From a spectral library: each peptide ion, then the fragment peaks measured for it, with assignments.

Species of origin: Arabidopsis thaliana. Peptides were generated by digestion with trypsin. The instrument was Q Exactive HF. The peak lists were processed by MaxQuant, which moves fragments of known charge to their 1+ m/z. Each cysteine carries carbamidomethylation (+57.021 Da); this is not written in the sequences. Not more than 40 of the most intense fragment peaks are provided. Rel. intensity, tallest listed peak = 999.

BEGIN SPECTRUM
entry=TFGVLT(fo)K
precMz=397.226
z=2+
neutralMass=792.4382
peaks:
70.066 [70] / 72.081 [127] [V immonium] / 74.061 [184] [a(1)]
84.045 [69] / 84.081 [65] [K-NH3 immonium] / 86.097 [349] [L/I immonium]
101.071 [77] / 102.055 [28] / 110.072 [34]
120.081 [222] [F immonium] / 129.102 [86] [y(1)-H2O] / 130.086 [31] [y(1)-NH3]
136.076 [55] / 147.112 [83] [y(1)] / 157.097 [34] [int. GV]
173.128 [31] / 175.119 [29] / 176.107 [35]
177.102 [45] / 185.164 [28] / 199.180 [60]
201.124 [64] / 203.118 [29] / 221.128 [999] [a(2)]
229.118 [40] / 240.134 [33] / 249.123 [99] [b(2)]
258.145 [108] [y(2)-H2O] / 270.181 [36] [int. GVL] / 276.155 [72] [y(2)]
306.143 [30] [b(3)] / 343.233 [31] / 346.702 [54] [y(6) 2+]
389.239 [95] [y(3)] / 488.308 [30] [y(4)] / 499.322 [38]
545.329 [378] [y(5)] / 564.332 [28] / 567.313 [49]
692.395 [63] [y(6)]
END SPECTRUM
How sure: 90%

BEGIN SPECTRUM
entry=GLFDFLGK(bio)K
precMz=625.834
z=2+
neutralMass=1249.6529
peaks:
120.081 [999] [F immonium] / 129.103 [35] [y(1)-H2O] / 130.086 [40] [y(1)-NH3]
136.076 [23] / 143.118 [669] [a(2)] / 147.113 [100] [y(1)]
171.113 [349] [b(2)] / 197.128 [25] / 217.098 [28]
233.165 [74] [int. LF-CO] / 235.108 [106] [int. FD-CO] / 261.160 [43] [int. LF]
263.103 [299] [int. FD] / 273.159 [99] / 310.158 [261]
318.181 [124] [b(3)] / 320.124 [46] / 376.186 [57] [int. LFD]
410.172 [150] [int. FDF] / 412.202 [119] [int. GK(bio)] / 415.197 [26] [b(4)-H2O]
433.208 [176] [b(4)] / 497.557 [23] / 501.283 [185] [y(2)]
523.261 [32] / 525.286 [68] [int. LGK(bio)] / 535.257 [45]
546.296 [30] / 552.282 [75] [a(5)] / 558.307 [999] [y(3)]
580.277 [87] [b(5)] / 671.391 [611] [y(4)] / 787.375 [27]
818.459 [644] [y(5)] / 916.467 [25] [y(6)-NH3] / 933.485 [750] [y(6)]
1062.544 [40] [y(7)-H2O] / 1080.555 [683] [y(7)] / 1215.623 [39]
1250.644 [32]
END SPECTRUM
How sure: 90%

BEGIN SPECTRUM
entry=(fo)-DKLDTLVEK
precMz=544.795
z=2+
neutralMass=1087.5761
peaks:
84.081 [174] [K-NH3 immonium] / 86.097 [472] [L/I immonium] / 102.055 [75] [E immonium]
110.072 [211] / 120.081 [103] / 129.102 [502] [y(1)-H2O]
130.086 [136] [y(1)-NH3] / 136.076 [166] / 147.113 [267] [y(1)]
157.134 [184] / 175.119 [89] / 185.128 [77]
226.119 [120] / 240.134 [60] / 254.114 [427] [b(2)-H2O]
258.145 [160] [y(2)-H2O] / 272.125 [85] [b(2)] / 276.155 [205] [y(2)]
288.203 [75] / 330.165 [55] [int. LDT] / 357.213 [59] [a(3)]
367.197 [160] [b(3)-H2O] / 375.224 [97] [y(3)] / 385.209 [122] [b(3)]
488.308 [50] [y(4)] / 500.236 [90] [b(4)] / 589.357 [117] [y(5)]
671.320 [57] / 696.358 [58] [b(6)-H2O] / 704.384 [400] [y(6)]
714.365 [50] [b(6)] / 725.396 [173] / 808.374 [70]
817.467 [309] [y(7)] / 903.475 [93] / 945.560 [105] [y(8)]
955.546 [54] / 1026.586 [111] / 1070.571 [260]
1088.587 [999] [p]
END SPECTRUM
How sure: 90%